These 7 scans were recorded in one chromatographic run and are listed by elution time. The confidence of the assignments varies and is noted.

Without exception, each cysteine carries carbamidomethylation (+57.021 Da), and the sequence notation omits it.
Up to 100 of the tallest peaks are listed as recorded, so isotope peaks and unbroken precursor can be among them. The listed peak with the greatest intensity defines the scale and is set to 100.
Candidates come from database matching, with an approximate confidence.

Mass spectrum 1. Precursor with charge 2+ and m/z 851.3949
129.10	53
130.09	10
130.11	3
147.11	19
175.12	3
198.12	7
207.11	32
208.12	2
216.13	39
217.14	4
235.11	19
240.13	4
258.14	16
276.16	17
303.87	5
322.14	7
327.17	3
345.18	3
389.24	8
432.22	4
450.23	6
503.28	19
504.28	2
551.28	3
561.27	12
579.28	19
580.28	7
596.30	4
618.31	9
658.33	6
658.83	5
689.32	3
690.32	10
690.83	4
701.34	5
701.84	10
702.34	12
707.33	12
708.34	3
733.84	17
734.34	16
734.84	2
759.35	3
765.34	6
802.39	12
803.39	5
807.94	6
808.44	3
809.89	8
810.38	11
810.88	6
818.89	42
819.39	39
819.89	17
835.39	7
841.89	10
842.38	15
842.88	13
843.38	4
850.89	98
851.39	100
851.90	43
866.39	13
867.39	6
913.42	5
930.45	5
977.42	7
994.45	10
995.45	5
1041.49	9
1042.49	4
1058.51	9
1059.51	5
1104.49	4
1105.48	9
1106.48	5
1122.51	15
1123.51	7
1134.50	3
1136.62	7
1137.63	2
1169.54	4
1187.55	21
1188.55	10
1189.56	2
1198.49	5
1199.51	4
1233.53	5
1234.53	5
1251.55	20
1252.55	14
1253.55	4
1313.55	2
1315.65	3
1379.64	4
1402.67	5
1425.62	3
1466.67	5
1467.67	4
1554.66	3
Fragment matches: 147.11 y1, 276.16 y2, 389.24 y3, 503.28 y4, 618.31 y5, 765.34 y6, 866.39 y7, 994.45 y8, 1122.51 y9, 1251.55 y10, 1379.64 y11, 690.32 y11++, 1466.67 y12, 733.84 y12++, 235.11 b2, 322.14 b3, 450.23 b4, 579.28 b5, 707.33 b6, 835.39 b7, 1198.49 b10, 1425.62 b12, 1554.66 b13, 129.10 y1-H2O, 130.09 y1-NH3, 258.14 y2-H2O, 701.34 y6-CH4SO, 802.39 y7-CH4SO, 930.45 y8-CH4SO, 977.42 y8-NH3, 1058.51 y9-CH4SO, 1104.49 y9-H2O, 1105.48 y9-NH3, 1187.55 y10-CH4SO, 1233.53 y10-H2O, 658.33 y11-CH4SO++, 1402.67 y12-CH4SO, 701.84 y12-CH4SO++, 432.22 b4-H2O, 561.27 b5-H2O, 689.32 b6-H2O, 1134.50 b10-CH4SO, 207.11 a2, 551.28 a5, 818.89 precursor-CH4SO++, 841.89 precursor-H2O++, 842.38 precursor-NH3++, 850.89 precursor++, 198.12 int(SK-H2O), 216.13 int(SK), 327.17 int(SKE-H2O), 345.18 int(SKE), 130.11 y1-H2O iso1, 208.12 a2 iso1, 217.14 int(SK) iso1, 504.28 y4 iso1, 580.28 b5 iso1, 658.83 y11-CH4SO++ iso1, 690.83 y11++ iso1, 702.34 y12-CH4SO++ iso1, 708.34 b6 iso1, 734.34 y12++ iso1, 734.84 y12++ iso2, 803.39 y7-CH4SO iso1, 819.39 precursor-CH4SO++ iso1, 819.89 precursor-CH4SO++ iso2, 842.88 precursor-NH3++ iso1, 843.38 precursor-NH3++ iso2, 851.39 precursor++ iso1, 851.90 precursor++ iso2, 867.39 y7 iso1, 995.45 y8 iso1, 1059.51 y9-CH4SO iso1, 1106.48 y9-NH3 iso1, 1123.51 y9 iso1, 1188.55 y10-CH4SO iso1, 1189.56 y10-CH4SO iso2, 1234.53 y10-H2O iso1, 1252.55 y10 iso1, 1253.55 y10 iso2, 1467.67 y12 iso1
Rank 1: SFSKEQQTM(+15.99)DNLEK selected as M+1
ID confidence: 99%
Matched intensity: 92%
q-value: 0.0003
Protein: Tripartite motif-containing protein 55 (TRIM55, Q9BYV6)
Neutral mass: 1700.775 Da (M+1 peak)

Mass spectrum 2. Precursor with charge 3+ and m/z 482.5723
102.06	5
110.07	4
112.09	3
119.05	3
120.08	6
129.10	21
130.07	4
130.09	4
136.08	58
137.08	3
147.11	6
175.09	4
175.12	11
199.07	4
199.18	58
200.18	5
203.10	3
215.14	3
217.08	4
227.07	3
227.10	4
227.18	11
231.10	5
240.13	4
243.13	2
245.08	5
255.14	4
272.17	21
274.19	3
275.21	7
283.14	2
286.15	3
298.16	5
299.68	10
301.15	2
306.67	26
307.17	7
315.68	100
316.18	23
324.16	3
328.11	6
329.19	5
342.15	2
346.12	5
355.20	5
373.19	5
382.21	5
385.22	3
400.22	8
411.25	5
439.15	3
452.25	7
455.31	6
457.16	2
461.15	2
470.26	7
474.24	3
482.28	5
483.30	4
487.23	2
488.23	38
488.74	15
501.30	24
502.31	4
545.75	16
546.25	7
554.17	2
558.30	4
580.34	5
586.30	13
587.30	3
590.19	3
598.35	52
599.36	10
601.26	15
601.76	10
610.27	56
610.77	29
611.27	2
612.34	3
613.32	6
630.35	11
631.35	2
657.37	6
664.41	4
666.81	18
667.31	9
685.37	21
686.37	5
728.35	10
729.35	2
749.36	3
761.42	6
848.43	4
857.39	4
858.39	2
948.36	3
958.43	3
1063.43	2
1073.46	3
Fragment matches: 175.12 y1, 272.17 y2, 630.35 y4, 315.68 y4++, 373.19 y5++, 488.23 y7++, 545.75 y8++, 610.27 y9++, 666.81 y10++, 227.18 b2, 255.14 y2-NH3, 411.25 y3-NH3, 612.34 y4-H2O, 613.32 y4-NH3, 728.35 y5-NH3, 857.39 y6-NH3, 958.43 y7-NH3, 1073.46 y8-NH3, 601.26 y9-H2O++, 199.18 a2, 199.07 int(DT-H2O), 203.10 int(TE-CO), 215.14 int(IE-CO), 217.08 int(DT), 227.07 int(ED-H2O), 231.10 int(TE), 243.13 int(IE), 245.08 int(ED), 328.11 int(EDT-H2O), 346.12 int(EDT), 461.15 int(DTED), 102.06 imm. E, 112.09 imm. R-NH3, 200.18 a2 iso1, 316.18 y4++ iso1, 488.74 y7++ iso1, 546.25 y8++ iso1, 601.76 y9-H2O++ iso1, 610.77 y9++ iso1, 611.27 y9++ iso2, 631.35 y4 iso1, 667.31 y10++ iso1, 729.35 y5-NH3 iso1, 858.39 y6-NH3 iso1
Rank 1: LIEDTEDW(+15.99)RPR
ID confidence: 90%
Matched intensity: 56%
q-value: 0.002
Protein: PDZ and LIM domain protein 5 (PDLIM5, Q96HC4)
Neutral mass: 1444.695 Da

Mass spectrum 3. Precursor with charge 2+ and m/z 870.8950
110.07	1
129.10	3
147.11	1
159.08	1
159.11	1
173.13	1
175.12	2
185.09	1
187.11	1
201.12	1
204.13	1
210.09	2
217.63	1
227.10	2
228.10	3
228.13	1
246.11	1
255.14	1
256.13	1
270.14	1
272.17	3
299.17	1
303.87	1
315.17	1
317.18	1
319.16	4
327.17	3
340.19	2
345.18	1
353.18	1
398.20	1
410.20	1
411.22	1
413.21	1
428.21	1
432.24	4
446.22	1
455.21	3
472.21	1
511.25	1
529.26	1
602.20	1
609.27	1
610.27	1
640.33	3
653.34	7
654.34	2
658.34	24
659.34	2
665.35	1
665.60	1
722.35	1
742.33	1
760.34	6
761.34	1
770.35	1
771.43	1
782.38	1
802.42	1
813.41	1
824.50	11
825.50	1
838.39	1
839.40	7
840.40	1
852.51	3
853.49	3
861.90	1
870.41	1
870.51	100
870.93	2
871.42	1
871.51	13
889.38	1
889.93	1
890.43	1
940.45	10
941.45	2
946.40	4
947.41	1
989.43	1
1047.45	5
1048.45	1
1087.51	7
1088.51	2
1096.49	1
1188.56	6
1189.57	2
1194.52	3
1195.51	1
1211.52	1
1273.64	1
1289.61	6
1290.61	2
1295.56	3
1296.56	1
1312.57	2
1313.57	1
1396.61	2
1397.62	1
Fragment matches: 175.12 y1, 272.17 y2, 760.34 y6, 889.38 y7, 946.40 y8, 1047.45 y9, 1194.52 y10, 1295.56 y11, 1396.61 y12, 159.08 b2, 246.11 b3, 345.18 b4, 446.22 b5, 255.14 y2-NH3, 742.33 y6-H2O, 228.10 b3-H2O, 327.17 b4-H2O, 428.21 b5-H2O, 529.26 b6-H2O, 317.18 a4, 761.34 y6 iso1, 947.41 y8 iso1, 1048.45 y9 iso1, 1195.51 y10 iso1, 1296.56 y11 iso1, 1397.62 y12 iso1
Rank 1: ASSVTTFTGEP(+15.99)NTCPR
ID confidence: 70%
Neutral mass: 1739.775 Da

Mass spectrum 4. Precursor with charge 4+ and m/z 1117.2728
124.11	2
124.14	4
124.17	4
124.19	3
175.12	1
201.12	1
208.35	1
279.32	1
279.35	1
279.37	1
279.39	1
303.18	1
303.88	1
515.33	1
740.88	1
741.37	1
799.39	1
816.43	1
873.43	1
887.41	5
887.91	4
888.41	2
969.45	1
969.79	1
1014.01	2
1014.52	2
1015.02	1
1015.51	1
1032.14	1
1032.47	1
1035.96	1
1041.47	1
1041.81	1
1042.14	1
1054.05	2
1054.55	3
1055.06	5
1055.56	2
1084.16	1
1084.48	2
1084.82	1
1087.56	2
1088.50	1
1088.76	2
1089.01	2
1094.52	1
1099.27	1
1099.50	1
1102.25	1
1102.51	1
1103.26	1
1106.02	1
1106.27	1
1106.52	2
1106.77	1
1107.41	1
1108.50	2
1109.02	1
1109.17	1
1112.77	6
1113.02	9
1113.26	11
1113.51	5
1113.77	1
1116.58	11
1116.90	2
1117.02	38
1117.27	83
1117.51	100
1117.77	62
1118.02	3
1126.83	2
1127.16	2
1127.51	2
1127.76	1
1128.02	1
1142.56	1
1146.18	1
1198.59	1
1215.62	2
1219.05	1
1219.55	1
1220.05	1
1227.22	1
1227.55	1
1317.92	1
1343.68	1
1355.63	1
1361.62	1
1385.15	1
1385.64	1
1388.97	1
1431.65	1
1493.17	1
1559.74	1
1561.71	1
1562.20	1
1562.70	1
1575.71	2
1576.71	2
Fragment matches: 175.12 y1, 303.18 y2, 515.33 y4, 1087.56 y9, 1215.62 y10, 1343.68 y11, 740.88 y12++, 1198.59 y19++, 799.39 y19+++, 1385.15 y22++, 969.45 y23+++, 1108.50 y27+++, 1142.56 b10, 1559.74 b14, 1493.17 b25++, 1561.71 b26++, 1041.47 b26+++, 1084.16 b27+++, 1126.83 b28+++, 1219.05 b21-H2O++, 201.12 a2, 1112.77 precursor-NH3++++, 1117.02 precursor++++, 741.37 y12++ iso1, 969.79 y23+++ iso1, 1041.81 b26+++ iso1, 1042.14 b26+++ iso2, 1113.02 precursor-NH3++++ iso1, 1113.26 precursor-NH3++++ iso2, 1113.51 precursor-NH3++++ iso3, 1117.27 precursor++++ iso1, 1117.51 precursor++++ iso2, 1117.77 precursor++++ iso3, 1127.16 b28+++ iso1, 1219.55 b21-H2O++ iso1, 1220.05 b21-H2O++ iso2, 1385.64 y22++ iso1, 1562.20 b26++ iso1, 1562.70 b26++ iso2
Rank 1: DLTLSTRPEEGCSLHEEDTQRHETYHQQGQCQVLVQR selected as M+1
ID confidence: 90%
Matched intensity: 77%
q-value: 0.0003
Protein: Telethonin (TCAP, O15273)
Neutral mass: 4465.062 Da (M+1 peak)

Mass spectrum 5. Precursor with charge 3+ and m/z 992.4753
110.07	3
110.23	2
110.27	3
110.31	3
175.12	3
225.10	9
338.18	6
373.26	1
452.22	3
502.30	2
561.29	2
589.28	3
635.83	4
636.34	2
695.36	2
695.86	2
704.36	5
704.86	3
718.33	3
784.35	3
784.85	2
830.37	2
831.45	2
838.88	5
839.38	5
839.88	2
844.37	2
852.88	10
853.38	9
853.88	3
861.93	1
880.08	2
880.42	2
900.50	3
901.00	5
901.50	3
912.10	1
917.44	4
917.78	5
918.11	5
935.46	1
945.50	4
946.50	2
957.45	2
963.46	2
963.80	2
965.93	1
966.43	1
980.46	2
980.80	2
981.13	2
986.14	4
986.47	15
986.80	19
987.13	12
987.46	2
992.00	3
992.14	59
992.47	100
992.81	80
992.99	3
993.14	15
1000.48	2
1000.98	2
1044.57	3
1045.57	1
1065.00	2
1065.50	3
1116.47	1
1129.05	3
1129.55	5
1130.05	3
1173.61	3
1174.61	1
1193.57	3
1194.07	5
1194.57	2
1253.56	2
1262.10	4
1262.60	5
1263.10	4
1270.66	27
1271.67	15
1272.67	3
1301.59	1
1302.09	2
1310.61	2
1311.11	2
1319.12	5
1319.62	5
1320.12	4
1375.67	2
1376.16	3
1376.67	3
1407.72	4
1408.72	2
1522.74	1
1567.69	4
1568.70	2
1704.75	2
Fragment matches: 175.12 y1, 373.26 y3, 502.30 y4, 831.45 y7, 945.50 y8, 1044.57 y9, 1173.61 y10, 1270.66 y11, 635.83 y11++, 1407.72 y12, 704.36 y12++, 1522.74 y13, 1000.48 y17++, 1065.00 y18++, 1129.05 y19++, 1193.57 y20++, 1262.10 y21++, 1319.12 y22++, 1375.67 y23++, 917.44 y23+++, 225.10 b2, 338.18 b3, 452.22 b4, 589.28 b5, 718.33 b6, 1253.56 b10, 1567.69 b13, 784.35 b13++, 1704.75 b14, 852.88 b14++, 965.93 b16++, 1301.59 b22++, 695.36 y12-H2O++, 1310.61 y22-NH3++, 957.45 b8-H2O, 844.37 b14-NH3++, 561.29 a5, 986.14 precursor-H2O+++, 986.47 precursor-NH3+++, 992.14 precursor+++, 110.07 imm. H, 636.34 y11++ iso1, 695.86 y12-H2O++ iso1, 704.86 y12++ iso1, 784.85 b13++ iso1, 853.38 b14++ iso1, 853.88 b14++ iso2, 917.78 y23+++ iso1, 918.11 y23+++ iso2, 946.50 y8 iso1, 966.43 b16++ iso1, 986.80 precursor-NH3+++ iso1, 987.13 precursor-NH3+++ iso2, 992.47 precursor+++ iso1, 992.81 precursor+++ iso2, 993.14 precursor+++ iso3, 1000.98 y17++ iso1, 1045.57 y9 iso1, 1065.50 y18++ iso1, 1129.55 y19++ iso1, 1130.05 y19++ iso2, 1174.61 y10 iso1, 1194.07 y20++ iso1, 1194.57 y20++ iso2, 1262.60 y21++ iso1, 1263.10 y21++ iso2, 1271.67 y11 iso1, 1272.67 y11 iso2, 1302.09 b22++ iso1, 1311.11 y22-NH3++ iso1, 1319.62 y22++ iso1, 1320.12 y22++ iso2, 1376.16 y23++ iso1, 1376.67 y23++ iso2, 1408.72 y12 iso1, 1568.70 b13 iso1
Rank 1: SHLNHEKEMFAQDHPEVNSLEEVVR selected as M+1
ID confidence: 99%
Matched intensity: 90%
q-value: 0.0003
Protein: NADP-dependent malic enzyme, mitochondrial (ME3, Q16798)
Neutral mass: 2974.404 Da (M+1 peak)

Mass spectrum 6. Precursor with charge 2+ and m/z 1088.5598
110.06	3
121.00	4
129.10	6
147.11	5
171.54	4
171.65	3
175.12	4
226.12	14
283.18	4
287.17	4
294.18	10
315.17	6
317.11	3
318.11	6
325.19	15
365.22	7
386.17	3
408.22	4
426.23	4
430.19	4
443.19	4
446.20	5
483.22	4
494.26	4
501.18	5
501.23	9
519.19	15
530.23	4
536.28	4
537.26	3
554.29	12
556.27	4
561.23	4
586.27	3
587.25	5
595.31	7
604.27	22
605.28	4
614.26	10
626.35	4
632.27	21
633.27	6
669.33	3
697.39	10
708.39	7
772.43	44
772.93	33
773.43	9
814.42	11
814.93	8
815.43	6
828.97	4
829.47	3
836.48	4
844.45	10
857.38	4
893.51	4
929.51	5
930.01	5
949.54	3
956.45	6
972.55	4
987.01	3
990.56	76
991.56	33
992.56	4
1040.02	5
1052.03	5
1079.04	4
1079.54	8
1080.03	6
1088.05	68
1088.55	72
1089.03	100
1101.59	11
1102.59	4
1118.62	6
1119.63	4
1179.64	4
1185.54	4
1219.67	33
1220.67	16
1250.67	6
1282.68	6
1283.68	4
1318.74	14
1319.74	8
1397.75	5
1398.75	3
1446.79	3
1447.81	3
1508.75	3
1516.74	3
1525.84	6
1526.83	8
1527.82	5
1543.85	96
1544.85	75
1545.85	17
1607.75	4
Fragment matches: 147.11 y1, 294.18 y2, 365.22 y3, 494.26 y4, 595.31 y5, 708.39 y6, 836.48 y7, 893.51 y8, 990.56 y9, 1118.62 y10, 1219.67 y11, 1318.74 y12, 1446.79 y13, 1543.85 y14, 772.43 y14++, 828.97 y15++, 929.51 y18++, 987.01 y19++, 318.11 b3, 519.19 b6, 632.27 b7, 857.38 b9, 956.45 b10, 1185.54 b12, 129.10 y1-H2O, 972.55 y9-H2O, 1101.59 y10-NH3, 1525.84 y14-H2O, 1526.83 y14-NH3, 501.18 b6-H2O, 614.26 b7-H2O, 604.27 a7, 1079.04 precursor-H2O++, 1079.54 precursor-NH3++, 226.12 int(PQ), 283.18 int(PGK), 315.17 int(SGGL), 317.11 int(DSGG), 325.19 int(PQV), 426.23 int(PQVT), 554.29 int(PQVTQ), 626.35 int(PGKLTE), 605.28 a7 iso1, 633.27 b7 iso1, 772.93 y14++ iso1, 773.43 y14++ iso2, 829.47 y15++ iso1, 930.01 y18++ iso1, 991.56 y9 iso1, 992.56 y9 iso2, 1102.59 y10-NH3 iso1, 1119.63 y10 iso1, 1220.67 y11 iso1, 1319.74 y12 iso1, 1527.82 y14-NH3 iso1, 1544.85 y14 iso1, 1545.85 y14 iso2
Rank 1: MADSGGLPQVTQPGKLTEAFK selected as M+1
ID confidence: 99%
Matched intensity: 64%
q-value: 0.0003
Protein: Protein NDRG4 (NDRG4, Q9ULP0)
Neutral mass: 2175.105 Da (M+1 peak)

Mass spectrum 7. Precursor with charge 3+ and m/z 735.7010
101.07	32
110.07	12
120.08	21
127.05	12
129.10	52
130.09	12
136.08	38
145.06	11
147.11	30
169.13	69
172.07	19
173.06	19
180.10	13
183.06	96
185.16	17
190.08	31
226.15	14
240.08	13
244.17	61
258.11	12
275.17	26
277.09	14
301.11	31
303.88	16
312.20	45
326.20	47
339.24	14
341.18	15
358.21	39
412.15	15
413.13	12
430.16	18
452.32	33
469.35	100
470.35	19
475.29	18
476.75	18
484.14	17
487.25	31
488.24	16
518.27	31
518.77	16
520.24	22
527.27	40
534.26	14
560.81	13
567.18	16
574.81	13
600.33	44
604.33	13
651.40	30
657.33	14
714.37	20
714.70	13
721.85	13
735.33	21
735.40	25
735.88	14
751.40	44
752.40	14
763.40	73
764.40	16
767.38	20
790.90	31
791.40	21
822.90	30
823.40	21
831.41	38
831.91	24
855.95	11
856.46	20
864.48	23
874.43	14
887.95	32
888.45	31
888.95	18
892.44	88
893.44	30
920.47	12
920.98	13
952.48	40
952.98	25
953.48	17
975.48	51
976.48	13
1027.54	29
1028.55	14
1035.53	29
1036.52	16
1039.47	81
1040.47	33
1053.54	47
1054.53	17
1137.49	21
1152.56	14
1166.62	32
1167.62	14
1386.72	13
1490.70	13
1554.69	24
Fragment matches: 147.11 y1, 275.17 y3, 475.29 y5, 604.33 y6, 751.40 y7, 864.48 y8, 1027.54 y9, 1386.72 y13, 767.38 y14++, 831.41 y15++, 887.95 y16++, 952.48 y17++, 173.06 b2, 301.11 b3, 430.16 b4, 129.10 y1-H2O, 130.09 y1-NH3, 822.90 y15-NH3++, 855.95 y16-CH4SO++, 920.47 y17-CH4SO++, 412.15 b4-H2O, 413.13 b4-NH3, 145.06 a2, 101.07 imm. Q, 120.08 imm. F, 136.08 imm. Y, 752.40 y7 iso1, 823.40 y15-NH3++ iso1, 831.91 y15++ iso1, 856.46 y16-CH4SO++ iso1, 888.45 y16++ iso1, 888.95 y16++ iso2, 920.98 y17-CH4SO++ iso1, 952.98 y17++ iso1, 953.48 y17++ iso2, 1028.55 y9 iso1
Rank 1: N(+0.98)GQEIQM(+15.99)SGSKYIFESIGAK selected as M+1
ID confidence: 85%
Matched intensity: 31%
Protein: Myosin-binding protein C, cardiac-type (MYBPC3, Q14896)
Neutral mass: 2204.081 Da (M+1 peak)

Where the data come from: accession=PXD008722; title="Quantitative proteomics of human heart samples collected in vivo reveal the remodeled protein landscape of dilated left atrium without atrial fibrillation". The biological source of the sample is Homo sapiens. Recorded for this sample: material: right atrium biopsy; clinical group: mitral valve regurgitation; fraction: 2. Cleavage enzyme: trypsin. Which instrument and fragmentation? Q Exactive and HCD.